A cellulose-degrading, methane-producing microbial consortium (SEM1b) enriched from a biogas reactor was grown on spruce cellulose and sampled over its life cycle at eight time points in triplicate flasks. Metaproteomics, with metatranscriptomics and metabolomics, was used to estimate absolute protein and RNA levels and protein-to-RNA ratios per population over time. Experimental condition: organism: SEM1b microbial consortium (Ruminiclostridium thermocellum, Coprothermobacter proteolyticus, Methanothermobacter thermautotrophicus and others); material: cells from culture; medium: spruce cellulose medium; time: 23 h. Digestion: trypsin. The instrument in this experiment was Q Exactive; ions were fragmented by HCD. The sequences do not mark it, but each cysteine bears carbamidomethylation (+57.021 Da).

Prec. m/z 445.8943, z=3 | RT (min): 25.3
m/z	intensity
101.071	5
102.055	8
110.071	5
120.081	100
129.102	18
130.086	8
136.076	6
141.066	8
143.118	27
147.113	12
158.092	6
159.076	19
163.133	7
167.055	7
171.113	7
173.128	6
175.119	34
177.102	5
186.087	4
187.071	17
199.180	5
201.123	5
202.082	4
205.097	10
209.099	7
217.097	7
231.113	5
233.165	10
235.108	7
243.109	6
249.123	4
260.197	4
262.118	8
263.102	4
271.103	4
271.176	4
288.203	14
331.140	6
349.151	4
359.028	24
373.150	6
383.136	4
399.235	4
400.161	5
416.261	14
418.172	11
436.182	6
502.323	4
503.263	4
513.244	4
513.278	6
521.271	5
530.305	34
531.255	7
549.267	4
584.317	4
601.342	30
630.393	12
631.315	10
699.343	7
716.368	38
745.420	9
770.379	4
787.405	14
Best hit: FGGSSLADANQIR
P(correct): 0.99
Elemental formula: C56H90N18O20
Theoretical neutral mass: 1334.6579 Da
Precursor mass error: +2.4 ppm
Intensity explained: 64%
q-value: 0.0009
Organism: Acetivibrio thermocellus
Observed mass: 1334.661 Da
Matched peaks: 175.119 = y1, 288.203 = y2, 416.261 = y3, 530.305 = y4, 601.342 = y5, 716.368 = y6, 787.405 = y7, 205.097 = b2, 262.118 = b3, 349.151 = b4, 436.182 = b5, 549.267 = b6, 158.092 = y1-NH3, 271.176 = y2-NH3, 399.235 = y3-NH3, 513.278 = y4-NH3, 584.317 = y5-NH3, 699.343 = y6-NH3, 770.379 = y7-NH3, 331.140 = b4-H2O, 418.172 = b5-H2O, 531.255 = b6-H2O, 177.102 = a2, 521.271 = a6, 159.076 = AD-CO internal, 173.128 = SL-CO internal, 186.087 = AN internal, 187.071 = AD internal, 201.123 = SL internal, 202.082 = GGS internal, 243.109 = NQ internal, 101.071 = imm. Q, 120.081 = imm. F